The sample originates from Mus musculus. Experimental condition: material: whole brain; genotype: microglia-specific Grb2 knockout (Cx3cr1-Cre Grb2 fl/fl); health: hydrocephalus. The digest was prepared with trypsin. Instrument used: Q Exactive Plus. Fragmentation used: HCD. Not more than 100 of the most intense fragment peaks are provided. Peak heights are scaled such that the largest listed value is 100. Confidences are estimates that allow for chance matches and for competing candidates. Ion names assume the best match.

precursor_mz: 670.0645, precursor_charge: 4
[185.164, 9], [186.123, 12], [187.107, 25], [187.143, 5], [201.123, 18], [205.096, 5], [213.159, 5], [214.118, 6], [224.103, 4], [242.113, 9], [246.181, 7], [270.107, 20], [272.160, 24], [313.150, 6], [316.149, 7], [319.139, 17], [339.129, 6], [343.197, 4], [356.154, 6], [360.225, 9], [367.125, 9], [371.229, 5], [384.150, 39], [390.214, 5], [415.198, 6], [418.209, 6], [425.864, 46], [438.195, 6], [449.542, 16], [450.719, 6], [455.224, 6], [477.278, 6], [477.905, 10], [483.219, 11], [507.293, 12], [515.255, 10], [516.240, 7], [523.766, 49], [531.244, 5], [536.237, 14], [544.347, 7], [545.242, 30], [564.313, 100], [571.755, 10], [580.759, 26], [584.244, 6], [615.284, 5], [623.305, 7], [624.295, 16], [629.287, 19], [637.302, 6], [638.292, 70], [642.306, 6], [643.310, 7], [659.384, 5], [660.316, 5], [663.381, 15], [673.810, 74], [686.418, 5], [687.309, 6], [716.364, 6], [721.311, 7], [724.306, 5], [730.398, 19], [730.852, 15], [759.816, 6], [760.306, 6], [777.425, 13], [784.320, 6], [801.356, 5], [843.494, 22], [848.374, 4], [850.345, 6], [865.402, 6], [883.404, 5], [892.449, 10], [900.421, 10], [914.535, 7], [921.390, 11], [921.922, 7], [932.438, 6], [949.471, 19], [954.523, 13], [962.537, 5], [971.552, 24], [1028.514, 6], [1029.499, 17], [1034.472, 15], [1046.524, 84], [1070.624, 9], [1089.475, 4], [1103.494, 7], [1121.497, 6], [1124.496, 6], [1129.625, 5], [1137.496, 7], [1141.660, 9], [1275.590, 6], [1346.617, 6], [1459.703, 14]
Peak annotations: nothing assigned
Suggested sequence: unknown
Precursor neutral mass: 2676.229 Da